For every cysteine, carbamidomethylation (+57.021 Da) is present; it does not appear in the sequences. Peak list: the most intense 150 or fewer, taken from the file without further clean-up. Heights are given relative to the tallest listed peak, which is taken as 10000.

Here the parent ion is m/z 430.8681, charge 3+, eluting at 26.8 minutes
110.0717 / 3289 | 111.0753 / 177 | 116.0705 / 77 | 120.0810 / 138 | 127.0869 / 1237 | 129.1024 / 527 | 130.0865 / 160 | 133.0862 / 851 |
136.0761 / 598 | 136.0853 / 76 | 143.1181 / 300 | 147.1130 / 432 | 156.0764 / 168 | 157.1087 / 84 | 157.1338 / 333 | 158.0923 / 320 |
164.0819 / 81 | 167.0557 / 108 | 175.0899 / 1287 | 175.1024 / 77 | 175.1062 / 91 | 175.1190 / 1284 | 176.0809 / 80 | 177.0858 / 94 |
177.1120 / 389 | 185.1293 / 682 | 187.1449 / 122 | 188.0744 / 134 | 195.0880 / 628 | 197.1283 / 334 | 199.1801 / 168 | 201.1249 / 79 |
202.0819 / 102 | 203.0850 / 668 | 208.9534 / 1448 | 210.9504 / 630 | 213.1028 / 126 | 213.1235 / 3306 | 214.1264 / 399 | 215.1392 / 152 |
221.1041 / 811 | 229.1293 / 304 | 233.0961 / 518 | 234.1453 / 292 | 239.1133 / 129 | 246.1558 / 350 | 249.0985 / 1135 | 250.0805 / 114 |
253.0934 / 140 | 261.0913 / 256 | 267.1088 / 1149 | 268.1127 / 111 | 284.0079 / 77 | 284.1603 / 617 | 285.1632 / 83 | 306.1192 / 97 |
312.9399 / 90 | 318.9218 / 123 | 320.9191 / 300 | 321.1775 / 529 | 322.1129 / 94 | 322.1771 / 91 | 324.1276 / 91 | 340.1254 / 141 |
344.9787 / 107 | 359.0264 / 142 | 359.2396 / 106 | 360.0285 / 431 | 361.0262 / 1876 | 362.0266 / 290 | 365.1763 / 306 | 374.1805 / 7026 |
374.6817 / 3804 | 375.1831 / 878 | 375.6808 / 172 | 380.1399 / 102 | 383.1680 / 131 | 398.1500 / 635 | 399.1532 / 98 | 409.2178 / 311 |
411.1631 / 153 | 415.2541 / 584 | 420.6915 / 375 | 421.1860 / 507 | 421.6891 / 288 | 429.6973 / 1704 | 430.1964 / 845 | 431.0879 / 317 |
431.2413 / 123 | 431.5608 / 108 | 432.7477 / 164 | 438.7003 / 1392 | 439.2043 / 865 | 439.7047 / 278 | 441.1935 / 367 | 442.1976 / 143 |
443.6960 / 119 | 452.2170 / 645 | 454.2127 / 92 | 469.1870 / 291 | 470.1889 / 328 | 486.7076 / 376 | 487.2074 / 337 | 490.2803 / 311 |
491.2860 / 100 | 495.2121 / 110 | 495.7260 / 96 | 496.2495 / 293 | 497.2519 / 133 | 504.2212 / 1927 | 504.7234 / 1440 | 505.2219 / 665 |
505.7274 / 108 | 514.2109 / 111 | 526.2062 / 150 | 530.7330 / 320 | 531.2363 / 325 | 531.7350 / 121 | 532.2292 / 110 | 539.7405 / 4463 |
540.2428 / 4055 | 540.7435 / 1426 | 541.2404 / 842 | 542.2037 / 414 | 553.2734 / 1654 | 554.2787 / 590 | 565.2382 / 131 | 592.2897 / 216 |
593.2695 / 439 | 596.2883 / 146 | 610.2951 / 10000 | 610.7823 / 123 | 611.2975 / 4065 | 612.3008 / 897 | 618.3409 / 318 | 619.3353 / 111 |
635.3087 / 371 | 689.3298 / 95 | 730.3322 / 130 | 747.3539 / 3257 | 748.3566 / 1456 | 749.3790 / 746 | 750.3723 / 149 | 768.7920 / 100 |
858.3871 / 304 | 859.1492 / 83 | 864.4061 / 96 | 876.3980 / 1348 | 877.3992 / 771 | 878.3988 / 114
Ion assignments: y1 +R at 175.1190 | y2 +A at 246.1558 | y3 +Y at 409.2178 | y4 +S at 496.2495 | y5 +G at 553.2734 | y6 +G at 610.2951 | y7 +H at 747.3539 | y7++ at 374.1805 | y8 +E at 876.3980 | y8++ at 438.7003 | y9++ +M at 504.2212 | y10++ +A at 539.7405 | y11++ +L at 596.2883 | b2 +(+42.01)-GL at 213.1235 | b3 +A at 284.1603 | y1-H2O at 157.1087 | y1-NH3 at 158.0923 | y2-NH3 at 229.1293 | y6-H2O at 592.2897 | y6-NH3 at 593.2695 | y7-NH3 at 730.3322 | y7-H2O++ at 365.1763 | y8-H2O at 858.3871 | y9-H2O++ at 495.2121 | y10-H2O++ at 530.7330 | a2 at 185.1293 | int AM-CO at 175.0899 | int HG at 195.0880 | int GGS at 202.0819 | int AM at 203.0850 | int ME-CO at 233.0961 | int EH-CO at 239.1133 | int EH-H2O at 249.0985 | int ME at 261.0913 | int EH at 267.1088 | int EHG-H2O at 306.1192 | int EHG at 324.1276 | int MEH-H2O at 380.1399 | int MEH at 398.1500 | int AMEH at 469.1870 | immonium H at 110.0717 | immonium Y at 136.0761 | immonium H 13C at 111.0753 | b2 13C at 214.1264 | int EH 13C at 268.1127 | b3 13C at 285.1632 | y7++ 13C at 374.6817 | y7++ 13C2 at 375.1831 | y7++ 13C3 at 375.6808 | int MEH 13C at 399.1532 | y8++ 13C at 439.2043 | y8++ 13C2 at 439.7047 | y4 13C at 497.2519 | y9++ 13C at 504.7234 | y9++ 13C2 at 505.2219 | y9++ 13C3 at 505.7274 | y10-H2O++ 13C at 531.2363 | y10-H2O++ 13C2 at 531.7350 | y10++ 13C at 540.2428 | y10++ 13C2 at 540.7435 | y10++ 13C3 at 541.2404 | y5 13C at 554.2787 | y6 13C at 611.2975 | y6 13C2 at 612.3008 | y7 13C at 748.3566 | y8 13C at 877.3992 | y8 13C2 at 878.3988
ID: (+42.01)-GLAMEHGGSYAR, probability 0.99
Mods: acetylation on the N-terminus; Precursor mass error: +0.2 ppm; Cleavages seen: 11 of 11; Protein: Plasmalemma vesicle-associated protein (PLVAP, Q9BX97); Position in protein: 2-13; Protein's organism: Homo sapiens; Residues whose order the peaks leave open: none

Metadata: The sample was sourced from Homo sapiens. The sample was digested using trypsin. The data were collected using HCD fragmentation.